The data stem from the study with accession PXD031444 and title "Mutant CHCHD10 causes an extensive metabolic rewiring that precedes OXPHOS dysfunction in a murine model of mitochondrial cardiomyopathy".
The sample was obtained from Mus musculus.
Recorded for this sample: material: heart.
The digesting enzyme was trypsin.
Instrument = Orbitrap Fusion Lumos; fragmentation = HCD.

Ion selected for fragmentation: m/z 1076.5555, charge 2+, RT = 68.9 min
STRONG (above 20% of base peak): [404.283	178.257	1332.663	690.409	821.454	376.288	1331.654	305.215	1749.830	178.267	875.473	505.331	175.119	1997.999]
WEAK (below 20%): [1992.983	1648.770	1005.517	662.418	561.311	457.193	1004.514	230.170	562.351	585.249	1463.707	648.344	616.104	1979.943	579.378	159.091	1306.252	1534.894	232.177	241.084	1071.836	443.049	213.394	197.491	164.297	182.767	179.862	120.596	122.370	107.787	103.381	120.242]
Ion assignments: y1 +R 175.119 | y4 +WLS 561.311 | y5 +S 648.344 | y7 +QV 875.473 | y8 +E 1004.514 | y11 +PTE 1331.654 | b1 +[TMTpro]-V 404.283 | b2 +T 505.331 | b3 +G 562.351 | b4 +Q 690.409 | b5 +M 821.454 | a1 376.288 | a4 662.418 | int PTEE 457.193 | int PTEEQ 585.249 | imm(W) 159.091 | intact tag 305.215 | y8+i 1005.517 | y11+i 1332.663
Leading candidate: [TMTpro]-VTGQMPTEEQVSWLSR (prob. 0.99)
Modified residues: a TMTpro tag on the N-terminus
Molecular formula: C87[13C]7H151N23[15N]2O30S
Calculated monoisotopic mass: 2151.0955 Da
Precursor mass error: +0.4 ppm
Backbone bonds with an ion: 10 of 15
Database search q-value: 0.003
Protein's organism: Mus musculus
Neutral mass: 2151.096 Da
Termini: one end was not made by the enzyme
Order taken from the database: P6-E8, Q10-V11, W13-S15